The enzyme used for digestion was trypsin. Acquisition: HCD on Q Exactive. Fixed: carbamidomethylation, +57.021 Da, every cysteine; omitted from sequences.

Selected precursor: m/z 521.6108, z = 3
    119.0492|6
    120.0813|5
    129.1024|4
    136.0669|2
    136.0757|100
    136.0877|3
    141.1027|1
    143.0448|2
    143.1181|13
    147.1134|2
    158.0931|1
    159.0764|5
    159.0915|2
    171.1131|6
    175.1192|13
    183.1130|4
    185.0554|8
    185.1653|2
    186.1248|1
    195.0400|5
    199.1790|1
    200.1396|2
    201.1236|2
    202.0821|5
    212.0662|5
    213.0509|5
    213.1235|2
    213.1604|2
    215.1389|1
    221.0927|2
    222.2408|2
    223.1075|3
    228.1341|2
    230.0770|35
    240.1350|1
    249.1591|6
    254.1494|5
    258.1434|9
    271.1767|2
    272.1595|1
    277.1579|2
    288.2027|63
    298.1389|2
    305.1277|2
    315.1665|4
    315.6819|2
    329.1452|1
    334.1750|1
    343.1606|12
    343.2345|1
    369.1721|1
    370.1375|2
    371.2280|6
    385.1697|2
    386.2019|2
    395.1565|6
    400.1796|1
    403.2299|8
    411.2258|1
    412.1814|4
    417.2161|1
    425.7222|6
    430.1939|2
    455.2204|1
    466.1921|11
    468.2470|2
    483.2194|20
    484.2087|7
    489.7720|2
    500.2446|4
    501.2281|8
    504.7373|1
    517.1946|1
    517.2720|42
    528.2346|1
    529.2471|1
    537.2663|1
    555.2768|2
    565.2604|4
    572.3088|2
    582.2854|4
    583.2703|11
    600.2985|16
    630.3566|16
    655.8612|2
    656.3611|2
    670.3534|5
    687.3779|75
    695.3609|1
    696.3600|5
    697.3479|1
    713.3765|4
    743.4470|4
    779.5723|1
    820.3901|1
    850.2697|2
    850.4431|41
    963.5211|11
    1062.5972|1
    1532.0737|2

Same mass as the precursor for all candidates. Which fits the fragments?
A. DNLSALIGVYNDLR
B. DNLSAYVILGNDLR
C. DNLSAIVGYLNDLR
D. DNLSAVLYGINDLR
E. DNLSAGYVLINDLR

Candidate D: DNLSAVLYGINDLR. Matched ions (b and y): 9 for A, 10 for B, 14 for C, 17 for D and 13 for E.

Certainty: secure
Ion assignments: [(136.0757, "imm. Y"), (143.1181, "internal-AV-28"), (158.0931, "y1-17"), (159.0764, "internal-SA"), (171.1131, "internal-AV"), (175.1192, "y1"), (183.1130, "internal-LS-18"), (185.1653, "internal-VL-28"), (200.1396, "internal-NL-28"), (201.1236, "internal-LS"), (202.0821, "a2"), (212.0662, "b2-18"), (213.0509, "b2-17"), (213.1604, "internal-VL"), (221.0927, "internal-YG"), (228.1341, "internal-NL"), (230.0770, "b2"), (240.1350, "internal-SAV-18"), (254.1494, "internal-LSA-18"), (258.1434, "internal-SAV"), (271.1767, "y2-17"), (272.1595, "internal-LSA"), (288.2027, "y2"), (315.1665, "a3"), (315.6819, "y5^2+"), (334.1750, "internal-LYG"), (343.1606, "b3"), (371.2280, "internal-LSAV"), (386.2019, "y3-17"), (400.1796, "internal-GIND"), (403.2299, "y3"), (412.1814, "b4-18"), (425.7222, "y7^2+"), (430.1939, "b4"), (483.2194, "b5-18"), (484.2087, "b5-17"), (500.2446, "y4-17"), (501.2281, "b5"), (517.2720, "y4"), (582.2854, "b6-18"), (583.2703, "b6-17"), (600.2985, "b6"), (630.3566, "y5"), (670.3534, "y6-17"), (687.3779, "y6"), (696.3600, "b7-17"), (713.3765, "b7"), (850.4431, "y7"), (963.5211, "y8"), (1062.5972, "y9")]